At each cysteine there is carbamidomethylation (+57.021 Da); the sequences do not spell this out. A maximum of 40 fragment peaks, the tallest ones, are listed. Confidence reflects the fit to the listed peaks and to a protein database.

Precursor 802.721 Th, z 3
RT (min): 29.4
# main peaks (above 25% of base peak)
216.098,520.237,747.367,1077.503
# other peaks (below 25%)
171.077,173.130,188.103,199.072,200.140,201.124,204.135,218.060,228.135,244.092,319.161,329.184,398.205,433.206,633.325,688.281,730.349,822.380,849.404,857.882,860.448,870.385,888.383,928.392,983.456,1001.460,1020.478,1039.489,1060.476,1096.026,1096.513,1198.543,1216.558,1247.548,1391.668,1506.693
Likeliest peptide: TNLSIYAHDNSIGCINLSNDGK
Estimated confidence: 99%
Runners-up: nothing close
Modifications: only the fixed ones; Chemical formula: C100H160N30O37S; Cleavages seen: 15 of 21; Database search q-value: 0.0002
Fragment ions: y2 204.135; y3 319.161; y4 433.206; y5 520.237; y6 633.325; y7 747.367; y8 860.448; y9 1020.478; y10 1077.503; y13 1391.668; y14 1506.693; y15 2+ 822.380; y19 2+ 1039.489; y20 2+ 1096.026; b2 216.098; b3 329.184; b11 1216.558; y7-NH3 730.349; y10-NH3 1060.476; b2-NH3 199.072; b4-H2O 398.205; b11-H2O 1198.543; a2 188.103; int. LS-CO 173.130; int. NL-CO 200.140; int. LS 201.124; int. GC 218.060; int. NL 228.135

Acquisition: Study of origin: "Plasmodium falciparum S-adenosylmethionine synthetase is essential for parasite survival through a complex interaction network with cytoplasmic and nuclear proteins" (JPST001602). Peptides were generated by digestion with trypsin. Dissociation method: HCD.